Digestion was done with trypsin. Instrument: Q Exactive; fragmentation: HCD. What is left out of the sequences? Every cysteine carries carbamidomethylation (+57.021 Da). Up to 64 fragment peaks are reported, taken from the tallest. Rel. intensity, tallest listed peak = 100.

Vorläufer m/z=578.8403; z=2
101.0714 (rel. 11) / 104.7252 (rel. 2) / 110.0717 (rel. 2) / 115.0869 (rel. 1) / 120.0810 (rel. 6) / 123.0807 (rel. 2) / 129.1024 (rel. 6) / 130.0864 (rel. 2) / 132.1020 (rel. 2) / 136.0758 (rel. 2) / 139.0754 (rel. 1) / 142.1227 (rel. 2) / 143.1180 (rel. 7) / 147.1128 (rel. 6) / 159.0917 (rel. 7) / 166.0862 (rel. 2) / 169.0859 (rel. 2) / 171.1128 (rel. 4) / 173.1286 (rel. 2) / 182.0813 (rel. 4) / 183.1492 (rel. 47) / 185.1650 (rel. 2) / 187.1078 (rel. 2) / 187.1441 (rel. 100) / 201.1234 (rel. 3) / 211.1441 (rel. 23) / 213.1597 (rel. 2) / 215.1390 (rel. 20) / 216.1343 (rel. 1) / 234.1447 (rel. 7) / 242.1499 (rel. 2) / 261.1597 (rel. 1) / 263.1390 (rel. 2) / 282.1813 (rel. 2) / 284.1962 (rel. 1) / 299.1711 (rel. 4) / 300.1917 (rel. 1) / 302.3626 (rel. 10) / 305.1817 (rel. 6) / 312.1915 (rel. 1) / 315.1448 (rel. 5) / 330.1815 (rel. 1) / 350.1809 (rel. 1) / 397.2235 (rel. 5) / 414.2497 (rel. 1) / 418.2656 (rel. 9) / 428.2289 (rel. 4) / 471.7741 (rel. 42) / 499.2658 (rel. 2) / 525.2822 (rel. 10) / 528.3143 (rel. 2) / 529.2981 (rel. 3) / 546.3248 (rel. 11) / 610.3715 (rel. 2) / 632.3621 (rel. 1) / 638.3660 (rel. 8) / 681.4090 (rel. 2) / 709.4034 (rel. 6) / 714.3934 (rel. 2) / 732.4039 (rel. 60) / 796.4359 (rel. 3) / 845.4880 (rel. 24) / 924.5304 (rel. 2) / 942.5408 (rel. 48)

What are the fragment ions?
Imm-Q at 101.0714; y1-H2O at 129.1024; y1-NH3 at 130.0864; y1 at 147.1128; Imm-W at 159.0917; internal LP-CO at 183.1492; a2 at 187.1441; internal LP at 211.1441; b2 at 215.1390; y2-H2O at 216.1343; y2 at 234.1447; internal QL at 242.1499; a3 at 284.1962; y3 at 305.1817; b3 at 312.1915; internal WQ at 315.1448; internal PLW at 397.2235; y4 at 418.2656; internal LWQ at 428.2289; y8²⁺ at 471.7741; internal WQLA at 499.2658; internal PLWQ at 525.2822; y9²⁺ at 528.3143; y5-NH3 at 529.2981; y5 at 546.3248; internal PLWQL at 638.3660; internal PLWQLA at 709.4034; y6-H2O at 714.3934; y6 at 732.4039; y7 at 845.4880; y8-H2O at 924.5304; y8 at 942.5408

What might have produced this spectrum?
TLPLWQLASK, 99%